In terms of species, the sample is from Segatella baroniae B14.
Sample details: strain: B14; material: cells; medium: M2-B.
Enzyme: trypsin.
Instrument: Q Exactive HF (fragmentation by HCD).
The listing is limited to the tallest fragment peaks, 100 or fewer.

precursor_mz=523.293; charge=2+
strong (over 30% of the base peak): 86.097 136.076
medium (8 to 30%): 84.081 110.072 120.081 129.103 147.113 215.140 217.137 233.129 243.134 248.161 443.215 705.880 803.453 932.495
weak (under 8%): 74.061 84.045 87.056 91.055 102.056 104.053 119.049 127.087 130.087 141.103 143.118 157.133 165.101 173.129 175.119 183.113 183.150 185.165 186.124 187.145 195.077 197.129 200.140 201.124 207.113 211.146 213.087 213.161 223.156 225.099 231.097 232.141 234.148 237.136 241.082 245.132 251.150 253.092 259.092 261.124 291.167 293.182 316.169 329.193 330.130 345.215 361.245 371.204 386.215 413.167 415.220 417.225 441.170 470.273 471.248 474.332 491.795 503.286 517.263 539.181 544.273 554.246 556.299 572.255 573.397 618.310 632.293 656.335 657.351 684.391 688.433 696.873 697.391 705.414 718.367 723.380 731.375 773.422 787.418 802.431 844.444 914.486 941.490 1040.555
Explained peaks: 147.113: y1 | 248.161: y2 | 361.245: y3 | 474.332: y4 | 573.397: y5 | 688.433: y6 | 803.453: y7 | 932.495: y8 | 243.134: b2 | 572.255: b5 | 129.103: y1-H2O | 130.087: y1-NH3 | 914.486: y8-H2O | 554.246: b5-H2O | 215.140: a2 | 330.130: int(DDV) | 443.215: int(DDVL) | 74.061: imm. T | 84.045: imm. E-H2O | 84.081: imm. K-NH3 | 86.097: imm. L/I | 102.056: imm. E
Peptide call: IEDDVLITK (very strong)
Modified residues: none
Chemical formula: C46H80N10O17
Calculated monoisotopic mass: 1044.5703 Da
Intensity explained: 46%
Cleavages seen: 8 of 8
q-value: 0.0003
Likely co-fragmented peptide: MLALDGTPTK [z=2] - 245.132: b2 | 316.169: b3 | 345.215: y3 | 503.286: y5 | 618.310: y6 | 802.431: y8